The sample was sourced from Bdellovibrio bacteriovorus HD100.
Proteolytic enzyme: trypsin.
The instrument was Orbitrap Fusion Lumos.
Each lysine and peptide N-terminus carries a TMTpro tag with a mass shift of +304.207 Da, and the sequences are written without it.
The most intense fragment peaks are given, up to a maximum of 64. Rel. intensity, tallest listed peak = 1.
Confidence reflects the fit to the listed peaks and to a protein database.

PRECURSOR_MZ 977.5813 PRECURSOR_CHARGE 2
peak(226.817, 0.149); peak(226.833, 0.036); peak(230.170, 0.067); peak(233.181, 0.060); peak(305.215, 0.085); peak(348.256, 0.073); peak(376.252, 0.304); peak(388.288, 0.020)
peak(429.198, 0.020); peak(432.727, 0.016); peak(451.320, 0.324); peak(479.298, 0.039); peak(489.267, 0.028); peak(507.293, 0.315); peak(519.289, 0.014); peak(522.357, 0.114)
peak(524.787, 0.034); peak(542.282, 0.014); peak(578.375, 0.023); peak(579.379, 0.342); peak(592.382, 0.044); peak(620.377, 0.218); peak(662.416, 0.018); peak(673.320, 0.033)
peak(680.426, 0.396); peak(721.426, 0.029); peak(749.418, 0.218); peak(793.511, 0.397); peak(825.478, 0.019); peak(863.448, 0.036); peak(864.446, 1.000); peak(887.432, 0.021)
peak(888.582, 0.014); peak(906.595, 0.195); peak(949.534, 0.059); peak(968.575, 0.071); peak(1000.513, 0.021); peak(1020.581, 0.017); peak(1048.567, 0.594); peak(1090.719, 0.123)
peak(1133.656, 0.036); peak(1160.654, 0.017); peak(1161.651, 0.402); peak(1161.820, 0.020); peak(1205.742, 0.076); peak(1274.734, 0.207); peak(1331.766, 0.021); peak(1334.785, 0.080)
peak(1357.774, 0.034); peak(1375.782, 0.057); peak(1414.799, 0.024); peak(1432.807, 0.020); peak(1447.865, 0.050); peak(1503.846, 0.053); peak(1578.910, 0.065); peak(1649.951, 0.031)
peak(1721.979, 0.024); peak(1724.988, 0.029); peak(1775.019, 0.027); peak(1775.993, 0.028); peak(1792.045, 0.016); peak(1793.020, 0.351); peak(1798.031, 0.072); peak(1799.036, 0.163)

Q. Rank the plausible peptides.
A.
1. AMLEDIAILTGAK | 99%

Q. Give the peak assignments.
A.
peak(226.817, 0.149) unassigned; peak(226.833, 0.036) unassigned; peak(230.170, 0.067) unassigned; peak(233.181, 0.060) unassigned; peak(305.215, 0.085) intact tag; peak(348.256, 0.073) a1; peak(376.252, 0.304) b1; peak(388.288, 0.020) unassigned
peak(429.198, 0.020) int EDIA; peak(432.727, 0.016) unassigned; peak(451.320, 0.324) y1; peak(479.298, 0.039) a2; peak(489.267, 0.028) unassigned; peak(507.293, 0.315) b2; peak(519.289, 0.014) unassigned; peak(522.357, 0.114) y2
peak(524.787, 0.034) unassigned; peak(542.282, 0.014) unassigned; peak(578.375, 0.023) unassigned; peak(579.379, 0.342) y3; peak(592.382, 0.044) a3; peak(620.377, 0.218) b3; peak(662.416, 0.018) y4-H2O; peak(673.320, 0.033) unassigned
peak(680.426, 0.396) y4; peak(721.426, 0.029) a4; peak(749.418, 0.218) b4; peak(793.511, 0.397) y5; peak(825.478, 0.019) unassigned; peak(863.448, 0.036) unassigned; peak(864.446, 1.000) b5; peak(887.432, 0.021) unassigned
peak(888.582, 0.014) y6-H2O; peak(906.595, 0.195) y6; peak(949.534, 0.059) unassigned; peak(968.575, 0.071) precursor-H2O 2+; peak(1000.513, 0.021) unassigned; peak(1020.581, 0.017) unassigned; peak(1048.567, 0.594) b7; peak(1090.719, 0.123) y8
peak(1133.656, 0.036) a8; peak(1160.654, 0.017) unassigned; peak(1161.651, 0.402) b8; peak(1161.820, 0.020) unassigned; peak(1205.742, 0.076) y9; peak(1274.734, 0.207) b9; peak(1331.766, 0.021) unassigned; peak(1334.785, 0.080) y10
peak(1357.774, 0.034) b10-H2O; peak(1375.782, 0.057) b10; peak(1414.799, 0.024) b11-H2O; peak(1432.807, 0.020) b11; peak(1447.865, 0.050) y11; peak(1503.846, 0.053) b12; peak(1578.910, 0.065) y12; peak(1649.951, 0.031) unassigned
peak(1721.979, 0.024) unassigned; peak(1724.988, 0.029) unassigned; peak(1775.019, 0.027) unassigned; peak(1775.993, 0.028) unassigned; peak(1792.045, 0.016) unassigned; peak(1793.020, 0.351) unassigned; peak(1798.031, 0.072) unassigned; peak(1799.036, 0.163) unassigned

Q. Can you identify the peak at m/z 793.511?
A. The signal at m/z 793.511 is annotated y5: the last 5 residues (LTGAK), charge 1+.

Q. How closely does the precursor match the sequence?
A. Since the calculated m/z is 977.5806, the error works out to +0.8 ppm.

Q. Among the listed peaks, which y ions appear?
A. y1, y2, y3, y4, y5, y6, y8, y9, y10, y11 and y12.